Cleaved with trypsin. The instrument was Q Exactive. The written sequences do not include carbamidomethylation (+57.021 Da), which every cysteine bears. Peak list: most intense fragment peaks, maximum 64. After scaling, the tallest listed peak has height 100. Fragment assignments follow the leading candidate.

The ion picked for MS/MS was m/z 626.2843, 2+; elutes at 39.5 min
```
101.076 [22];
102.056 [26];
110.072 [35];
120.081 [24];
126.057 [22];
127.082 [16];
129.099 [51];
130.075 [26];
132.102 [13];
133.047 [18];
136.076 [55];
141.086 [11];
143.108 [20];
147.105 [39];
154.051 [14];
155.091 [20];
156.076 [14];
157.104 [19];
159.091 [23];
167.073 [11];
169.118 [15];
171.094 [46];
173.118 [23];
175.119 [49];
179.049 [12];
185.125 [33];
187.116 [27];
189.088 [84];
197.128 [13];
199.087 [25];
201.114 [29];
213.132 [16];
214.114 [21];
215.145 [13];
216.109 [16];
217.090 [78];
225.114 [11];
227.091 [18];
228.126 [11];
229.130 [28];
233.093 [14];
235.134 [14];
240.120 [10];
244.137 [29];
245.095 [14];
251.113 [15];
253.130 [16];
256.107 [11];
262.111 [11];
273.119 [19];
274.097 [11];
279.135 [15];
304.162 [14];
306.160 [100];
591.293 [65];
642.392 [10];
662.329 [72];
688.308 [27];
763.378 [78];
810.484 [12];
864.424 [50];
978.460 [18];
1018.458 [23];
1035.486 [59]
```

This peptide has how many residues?
The peptide has 12 residues.

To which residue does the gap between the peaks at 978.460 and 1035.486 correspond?
A difference of 57.026 is observed; it matches glycine (G), residue mass 57.021.

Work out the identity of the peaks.
y1 +R = 175.119; y2 +M = 306.160; y5 +GLD = 591.293; y6 +A = 662.329; y7 +T = 763.378; y8 +T = 864.424; y9 +N = 978.460; y10 +G = 1035.486; y10-NH3 = 1018.458; a2 = 189.088; internal GNT = 273.119; imm. E = 102.056

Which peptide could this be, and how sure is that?
SEGNTTAGLDMR
Probability correct: 0.99
Alternatives: none

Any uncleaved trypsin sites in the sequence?
No missed cleavages.

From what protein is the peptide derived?
T-complex protein 1 subunit beta (CCT2, P78371), residues 470 to 481.

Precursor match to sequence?
The m/z should be 626.2853 in theory, so the error is -1.7 ppm.